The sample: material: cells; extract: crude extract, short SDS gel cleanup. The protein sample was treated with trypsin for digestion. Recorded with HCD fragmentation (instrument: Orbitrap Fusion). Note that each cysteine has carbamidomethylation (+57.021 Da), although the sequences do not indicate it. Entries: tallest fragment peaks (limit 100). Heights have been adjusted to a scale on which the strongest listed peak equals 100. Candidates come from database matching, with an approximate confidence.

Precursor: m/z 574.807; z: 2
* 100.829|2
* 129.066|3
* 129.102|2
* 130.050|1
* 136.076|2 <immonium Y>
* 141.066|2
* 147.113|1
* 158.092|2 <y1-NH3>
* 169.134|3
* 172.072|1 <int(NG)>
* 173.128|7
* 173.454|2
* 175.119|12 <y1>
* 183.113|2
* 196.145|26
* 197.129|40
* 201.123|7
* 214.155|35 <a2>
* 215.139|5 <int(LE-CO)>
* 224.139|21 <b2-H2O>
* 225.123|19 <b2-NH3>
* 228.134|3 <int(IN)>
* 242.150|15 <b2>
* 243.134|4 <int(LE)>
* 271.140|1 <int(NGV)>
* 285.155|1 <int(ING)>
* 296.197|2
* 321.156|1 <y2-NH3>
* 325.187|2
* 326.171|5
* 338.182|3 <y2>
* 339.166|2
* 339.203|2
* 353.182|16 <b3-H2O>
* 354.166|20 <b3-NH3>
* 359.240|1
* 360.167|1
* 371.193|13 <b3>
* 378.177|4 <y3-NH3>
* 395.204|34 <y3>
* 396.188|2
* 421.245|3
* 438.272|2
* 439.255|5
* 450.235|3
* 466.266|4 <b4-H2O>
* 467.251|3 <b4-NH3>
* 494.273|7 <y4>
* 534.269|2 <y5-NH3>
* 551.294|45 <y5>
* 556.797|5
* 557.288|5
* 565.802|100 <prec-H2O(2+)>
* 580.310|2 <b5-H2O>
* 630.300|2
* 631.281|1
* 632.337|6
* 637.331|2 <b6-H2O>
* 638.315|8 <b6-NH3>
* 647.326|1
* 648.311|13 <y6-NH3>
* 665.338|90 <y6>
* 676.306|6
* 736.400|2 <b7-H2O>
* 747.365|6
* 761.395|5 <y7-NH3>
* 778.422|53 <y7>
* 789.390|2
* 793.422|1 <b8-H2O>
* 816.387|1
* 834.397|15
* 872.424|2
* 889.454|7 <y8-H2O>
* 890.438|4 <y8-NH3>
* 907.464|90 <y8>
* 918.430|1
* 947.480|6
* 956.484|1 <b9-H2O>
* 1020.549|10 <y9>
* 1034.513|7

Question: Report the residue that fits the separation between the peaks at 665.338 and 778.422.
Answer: The difference is 113.084, which corresponds to leucine or isoleucine (L/I), residue mass 113.084.

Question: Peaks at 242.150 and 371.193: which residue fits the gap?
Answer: Here the gap is 129.043, a match for glutamate (E) with its residue mass of 129.043.

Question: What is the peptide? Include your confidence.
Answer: QLEINGVGYR [confident, 99%]

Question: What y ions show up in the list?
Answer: y1, y2, y3, y4, y5, y6, y7, y8 and y9.